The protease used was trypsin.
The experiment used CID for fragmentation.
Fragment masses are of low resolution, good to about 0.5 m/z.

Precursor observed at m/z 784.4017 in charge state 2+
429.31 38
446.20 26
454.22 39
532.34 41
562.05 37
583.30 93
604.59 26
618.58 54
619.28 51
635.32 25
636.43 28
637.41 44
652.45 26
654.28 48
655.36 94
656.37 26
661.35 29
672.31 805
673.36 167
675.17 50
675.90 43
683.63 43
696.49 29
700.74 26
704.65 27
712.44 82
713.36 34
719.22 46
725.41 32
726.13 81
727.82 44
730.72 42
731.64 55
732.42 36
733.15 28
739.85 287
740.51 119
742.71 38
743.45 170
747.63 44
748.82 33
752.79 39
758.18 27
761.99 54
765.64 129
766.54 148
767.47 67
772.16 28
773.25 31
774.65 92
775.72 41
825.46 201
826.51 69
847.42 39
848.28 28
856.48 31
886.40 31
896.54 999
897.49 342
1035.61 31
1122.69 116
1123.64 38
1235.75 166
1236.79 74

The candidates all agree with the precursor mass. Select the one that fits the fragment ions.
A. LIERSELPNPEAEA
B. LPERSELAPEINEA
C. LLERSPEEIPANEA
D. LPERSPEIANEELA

LPERSELAPEINEA, labeled B. Number of matched b and y ions: 3 for A, 15 for B, 9 for C and 6 for D.

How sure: 0.99
Ions assigned:
y4	446.20
y6 +PE	672.31
y7 +A	743.45
y8 +L	856.48
b5	583.30
b6 +E	712.44
b7 +L	825.46
b8 +A	896.54
b10 +PE	1122.69
b11 +I	1235.75
b13²⁺ +NE	739.85
y4-NH3	429.31
y6-NH3	655.36
y7-H2O	725.41
y6-NH3 isotope	656.37
y6 isotope	673.36
b6 isotope	713.36
b7 isotope	826.51
b8 isotope	897.49
b10 isotope	1123.64
b11 isotope	1236.79